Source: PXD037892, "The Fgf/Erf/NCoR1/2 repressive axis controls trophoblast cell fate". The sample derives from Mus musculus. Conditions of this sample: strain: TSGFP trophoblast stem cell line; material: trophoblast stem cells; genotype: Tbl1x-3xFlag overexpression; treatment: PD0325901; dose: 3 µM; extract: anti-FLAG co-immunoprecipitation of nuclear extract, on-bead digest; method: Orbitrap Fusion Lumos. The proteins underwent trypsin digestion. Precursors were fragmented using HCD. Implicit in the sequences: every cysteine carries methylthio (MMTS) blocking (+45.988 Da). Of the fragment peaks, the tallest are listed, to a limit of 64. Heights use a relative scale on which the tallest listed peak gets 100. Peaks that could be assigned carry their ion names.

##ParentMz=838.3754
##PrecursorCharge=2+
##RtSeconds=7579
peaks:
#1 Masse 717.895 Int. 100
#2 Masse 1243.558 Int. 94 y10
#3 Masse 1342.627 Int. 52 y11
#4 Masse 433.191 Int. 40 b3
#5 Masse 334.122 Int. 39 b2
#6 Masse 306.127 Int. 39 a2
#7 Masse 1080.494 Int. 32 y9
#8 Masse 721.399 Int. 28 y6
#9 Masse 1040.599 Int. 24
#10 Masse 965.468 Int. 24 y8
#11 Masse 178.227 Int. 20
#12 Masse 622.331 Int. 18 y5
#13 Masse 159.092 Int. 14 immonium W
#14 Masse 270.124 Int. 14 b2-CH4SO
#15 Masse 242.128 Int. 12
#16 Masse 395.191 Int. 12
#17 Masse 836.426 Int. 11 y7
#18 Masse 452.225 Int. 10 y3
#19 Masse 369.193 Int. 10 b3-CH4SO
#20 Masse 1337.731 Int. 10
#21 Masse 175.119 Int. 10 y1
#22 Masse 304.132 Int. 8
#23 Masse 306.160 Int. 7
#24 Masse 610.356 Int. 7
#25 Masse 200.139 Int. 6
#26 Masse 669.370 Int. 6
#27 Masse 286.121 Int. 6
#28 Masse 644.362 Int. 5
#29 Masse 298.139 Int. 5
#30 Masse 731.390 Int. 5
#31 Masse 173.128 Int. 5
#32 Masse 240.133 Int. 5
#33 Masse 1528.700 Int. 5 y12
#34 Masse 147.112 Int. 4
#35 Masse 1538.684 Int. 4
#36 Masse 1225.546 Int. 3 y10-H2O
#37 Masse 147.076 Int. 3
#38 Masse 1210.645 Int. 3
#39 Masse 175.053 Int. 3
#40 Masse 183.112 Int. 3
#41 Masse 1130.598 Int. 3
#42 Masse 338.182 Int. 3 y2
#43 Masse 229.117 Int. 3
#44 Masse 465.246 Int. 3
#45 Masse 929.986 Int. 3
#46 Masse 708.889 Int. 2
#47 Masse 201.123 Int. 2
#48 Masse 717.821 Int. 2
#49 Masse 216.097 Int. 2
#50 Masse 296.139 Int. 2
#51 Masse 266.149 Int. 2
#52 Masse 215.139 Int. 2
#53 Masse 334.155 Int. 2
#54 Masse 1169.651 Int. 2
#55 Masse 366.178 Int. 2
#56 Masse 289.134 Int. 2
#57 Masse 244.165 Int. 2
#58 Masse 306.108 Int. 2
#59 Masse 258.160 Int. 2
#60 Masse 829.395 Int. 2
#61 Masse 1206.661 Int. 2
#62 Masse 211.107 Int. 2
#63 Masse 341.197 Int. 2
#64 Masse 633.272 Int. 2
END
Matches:
  M[Oxidation]WVYDEDVGINYR, confident
Chemical formula: C75H106N18O24S; Monoisotopic mass: 1674.7348 Da; Matched intensity: 59%; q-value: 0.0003; Source protein: DNA topoisomerase 2-alpha (Top2a, Q01320); Species: Mus musculus; Residues whose order the peaks leave open: G9-I10